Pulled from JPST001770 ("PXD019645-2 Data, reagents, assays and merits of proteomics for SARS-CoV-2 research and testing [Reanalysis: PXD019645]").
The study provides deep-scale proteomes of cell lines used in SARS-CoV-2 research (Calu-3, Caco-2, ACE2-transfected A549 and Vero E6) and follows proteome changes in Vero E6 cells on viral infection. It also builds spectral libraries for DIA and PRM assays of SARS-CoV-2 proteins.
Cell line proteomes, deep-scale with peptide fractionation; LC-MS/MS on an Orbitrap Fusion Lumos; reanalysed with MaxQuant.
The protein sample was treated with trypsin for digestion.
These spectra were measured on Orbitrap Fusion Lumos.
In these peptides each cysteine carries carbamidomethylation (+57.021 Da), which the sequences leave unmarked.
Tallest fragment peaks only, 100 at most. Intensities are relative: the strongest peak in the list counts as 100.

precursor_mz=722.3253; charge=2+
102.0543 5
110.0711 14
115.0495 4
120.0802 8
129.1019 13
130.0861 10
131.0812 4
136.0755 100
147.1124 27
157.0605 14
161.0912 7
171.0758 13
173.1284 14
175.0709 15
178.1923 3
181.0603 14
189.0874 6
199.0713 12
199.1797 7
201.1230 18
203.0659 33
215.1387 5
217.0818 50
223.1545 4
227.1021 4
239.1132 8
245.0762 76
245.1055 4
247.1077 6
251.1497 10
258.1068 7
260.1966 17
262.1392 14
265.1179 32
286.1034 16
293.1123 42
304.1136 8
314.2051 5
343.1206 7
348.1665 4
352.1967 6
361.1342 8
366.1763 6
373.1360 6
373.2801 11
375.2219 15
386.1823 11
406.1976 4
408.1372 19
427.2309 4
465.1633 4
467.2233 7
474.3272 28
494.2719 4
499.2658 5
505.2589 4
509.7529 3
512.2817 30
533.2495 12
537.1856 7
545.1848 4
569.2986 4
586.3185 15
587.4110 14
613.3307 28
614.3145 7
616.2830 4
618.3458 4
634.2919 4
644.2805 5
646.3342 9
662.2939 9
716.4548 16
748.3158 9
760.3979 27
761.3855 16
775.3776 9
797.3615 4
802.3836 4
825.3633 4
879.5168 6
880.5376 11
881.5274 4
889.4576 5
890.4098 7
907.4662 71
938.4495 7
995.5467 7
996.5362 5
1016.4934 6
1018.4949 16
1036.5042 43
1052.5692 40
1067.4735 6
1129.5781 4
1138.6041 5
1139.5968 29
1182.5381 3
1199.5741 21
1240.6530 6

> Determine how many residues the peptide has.
11 residues long.

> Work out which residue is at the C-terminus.
Lysine, K.

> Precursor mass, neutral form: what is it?
Multiplying (m/z − 1.00728) by 2 gives a neutral mass of 1442.636 Da.

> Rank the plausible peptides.
DEYEFFTHLDK (confidence 0.99)

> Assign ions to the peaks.
102.0543: immonium E | 110.0711: immonium H | 120.0802: immonium F | 129.1019: y1-H2O | 130.0861: y1-NH3 | 136.0755: immonium Y | 147.1124: y1 | 217.0818: a2 | 223.1545: internal HL-CO | 239.1132: internal TH | 245.0762: b2 | 251.1497: internal HL | 262.1392: y2 | 265.1179: internal EY-CO | 293.1123: internal EY | 352.1967: internal THL | 366.1763: internal HLD | 375.2219: y3 | 386.1823: internal FTH | 408.1372: b3 | 467.2233: internal THLD | 494.2719: y4-H2O | 499.2658: internal FTHL | 509.7529: y8-H2O²⁺ | 512.2817: y4 | 533.2495: internal FFTH | 537.1856: b4 | 613.3307: y5 | 760.3979: y6 | 889.4576: y7-H2O | 907.4662: y7 | 1018.4949: y8-H2O | 1036.5042: y8 | 1182.5381: y9-NH3 | 1199.5741: y9

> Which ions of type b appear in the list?
b2, b3 and b4.

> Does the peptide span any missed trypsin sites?
It has none.

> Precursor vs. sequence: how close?
The m/z calculates to 722.3250, so the error is +0.4 ppm.